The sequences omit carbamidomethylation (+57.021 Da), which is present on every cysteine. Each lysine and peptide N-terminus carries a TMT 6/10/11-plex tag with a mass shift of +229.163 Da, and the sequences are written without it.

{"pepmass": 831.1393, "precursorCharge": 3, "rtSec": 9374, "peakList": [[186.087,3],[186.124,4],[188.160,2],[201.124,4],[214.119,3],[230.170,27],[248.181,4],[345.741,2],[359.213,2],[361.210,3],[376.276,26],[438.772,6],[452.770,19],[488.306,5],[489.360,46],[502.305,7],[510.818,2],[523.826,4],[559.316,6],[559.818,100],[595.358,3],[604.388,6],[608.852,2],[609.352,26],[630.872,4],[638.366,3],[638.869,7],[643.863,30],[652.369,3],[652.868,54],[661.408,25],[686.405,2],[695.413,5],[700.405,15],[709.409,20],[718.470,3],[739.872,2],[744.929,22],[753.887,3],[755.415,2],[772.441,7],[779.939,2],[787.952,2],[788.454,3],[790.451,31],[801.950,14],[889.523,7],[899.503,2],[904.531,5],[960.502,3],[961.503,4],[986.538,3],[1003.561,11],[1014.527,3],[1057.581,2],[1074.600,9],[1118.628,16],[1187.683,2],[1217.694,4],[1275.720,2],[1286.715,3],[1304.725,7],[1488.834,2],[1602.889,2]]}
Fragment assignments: 376.276 y1 +K; 489.360 y2 +L; 604.388 y3 +D; 661.408 y4 +G; 790.451 y5 +E; 889.523 y6 +V; 1003.561 y7 +N; 1074.600 y8 +A; 1187.683 y9 +L; 361.210 b1 +M; 718.470 b2 +K; 904.531 b4 +GE; 452.770 b4²⁺; 502.305 b5²⁺ +V; 1118.628 b6 +D; 559.818 b6²⁺; 1217.694 b7 +V; 609.352 b7²⁺; 1304.725 b8 +S; 652.868 b8²⁺; 709.409 b9²⁺ +L; 744.929 b10²⁺ +A; 1602.889 b11 +N; 801.950 b11²⁺; 772.441 y5-H2O; 986.538 y7-NH3; 1057.581 y8-NH3; 1286.715 b8-H2O; 643.863 b8-H2O²⁺; 700.405 b9-H2O²⁺; 186.087 internal AN; 186.124 internal NV-CO; 201.124 internal SL; 214.119 internal NV; 230.170 intact tag
Ranking:
1. MKGEVDVSLANVEGDLK (near certain, 99%)
Modified residues: only the fixed ones | Elemental formula: C100[13C]12H190N23[15N]3O34S | Calculated monoisotopic mass: 2490.3972 Da | Precursor mass error: -0.5 ppm | Matched intensity: 86% | Bonds covered: 15 of 16 | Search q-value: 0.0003 | Species: Homo sapiens | Measured neutral mass: 2490.396 Da | Stretches of unproven order: G3-E4

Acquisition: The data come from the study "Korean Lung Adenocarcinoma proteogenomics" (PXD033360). Sample organism: Homo sapiens. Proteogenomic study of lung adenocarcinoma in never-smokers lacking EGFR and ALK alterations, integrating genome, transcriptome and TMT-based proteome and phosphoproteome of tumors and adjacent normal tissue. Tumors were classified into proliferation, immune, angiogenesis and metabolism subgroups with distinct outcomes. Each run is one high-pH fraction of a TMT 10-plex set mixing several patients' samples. Cryo-pulverized tissue lysed in 8 M urea, reduced, alkylated, LysC/trypsin digested, TMT 10-plex labelled, high-pH reversed-phase fractionated (24 fractions), nanoLC C18 50 cm, 180 min gradient, Q Exactive DDA HCD. Sample details: material: lung tissue; clinical group: never-smoker lung adenocarcinoma without EGFR or ALK alteration; extract: tryptic peptides, high-pH reversed-phase fraction, global proteome; fraction: 18. The protease here was trypsin. The peptide ions were fragmented by HCD; the mass spectrometer was Q Exactive.